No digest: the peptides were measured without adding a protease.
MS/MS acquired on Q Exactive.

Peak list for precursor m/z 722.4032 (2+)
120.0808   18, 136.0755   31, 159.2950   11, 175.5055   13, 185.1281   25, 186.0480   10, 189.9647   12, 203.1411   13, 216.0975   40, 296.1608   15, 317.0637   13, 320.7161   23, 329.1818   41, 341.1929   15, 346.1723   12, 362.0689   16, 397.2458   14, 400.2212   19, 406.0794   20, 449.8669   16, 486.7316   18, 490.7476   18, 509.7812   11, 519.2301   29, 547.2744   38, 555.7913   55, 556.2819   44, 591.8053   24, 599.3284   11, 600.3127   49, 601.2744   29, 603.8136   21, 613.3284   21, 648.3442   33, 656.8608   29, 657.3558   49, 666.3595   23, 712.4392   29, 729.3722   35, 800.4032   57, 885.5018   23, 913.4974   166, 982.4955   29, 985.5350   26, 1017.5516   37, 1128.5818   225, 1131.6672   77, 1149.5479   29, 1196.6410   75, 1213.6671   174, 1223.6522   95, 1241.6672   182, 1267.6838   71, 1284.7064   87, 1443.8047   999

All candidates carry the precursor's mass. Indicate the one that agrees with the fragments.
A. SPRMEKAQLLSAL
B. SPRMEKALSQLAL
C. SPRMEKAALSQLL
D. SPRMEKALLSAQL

(B)

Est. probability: 99%
Ions assigned: y2-H2O at 185.1281, y2 at 203.1411, internal EKA at 329.1818, b3 at 341.1929, internal ALSQ at 400.2212, b10-H2O++ at 555.7913, b10-NH3++ at 556.2819, b5 at 601.2744, b12-NH3++ at 648.3442, b12++ at 656.8608, b6 at 729.3722, b7 at 800.4032, a8 at 885.5018, b8 at 913.4974, b9-H2O at 982.4955, b10 at 1128.5818, a11 at 1213.6671, b11-H2O at 1223.6522, b11 at 1241.6672, prec at 1443.8047